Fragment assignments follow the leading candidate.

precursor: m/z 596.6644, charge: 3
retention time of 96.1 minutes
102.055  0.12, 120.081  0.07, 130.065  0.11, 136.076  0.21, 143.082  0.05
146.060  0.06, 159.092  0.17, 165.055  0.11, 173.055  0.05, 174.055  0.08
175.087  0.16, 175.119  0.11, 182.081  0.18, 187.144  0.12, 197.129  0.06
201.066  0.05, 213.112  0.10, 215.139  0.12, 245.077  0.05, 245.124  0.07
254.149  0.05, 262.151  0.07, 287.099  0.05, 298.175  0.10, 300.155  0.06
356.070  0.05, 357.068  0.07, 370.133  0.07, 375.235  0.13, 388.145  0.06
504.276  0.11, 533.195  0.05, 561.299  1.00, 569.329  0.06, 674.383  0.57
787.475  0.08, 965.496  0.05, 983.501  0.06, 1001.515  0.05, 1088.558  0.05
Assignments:
y1 +R: 175.12
y2 +S: 262.15
y3 +I: 375.24
y4 +E: 504.28
y5 +G: 561.30
y6 +L: 674.38
y10: 1088.56
b2 +LT: 215.14
b10: 1001.52
y2-NH3: 245.12
b2-H2O: 197.13
b3-H2O: 298.18
b6-H2O: 569.33
b10-H2O: 983.50
a2: 187.14
internal GD: 173.06
internal DE: 245.08
internal LGE: 300.16
immonium E: 102.06
Best hit: LTTLGTLGDEILGEISR
Probability: 0.99
Mods: none; Chemical formula: C77H134N20O28; Mass error: +2.1 ppm; Intensity explained: 61%; Backbone bonds with an ion: 9 of 16; Order taken from the database: L1-T2, T3-L7, G8-E10

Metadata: This one is from Drosophila melanogaster. Protease for the digest: trypsin. Which instrument and fragmentation? Q Exactive and HCD.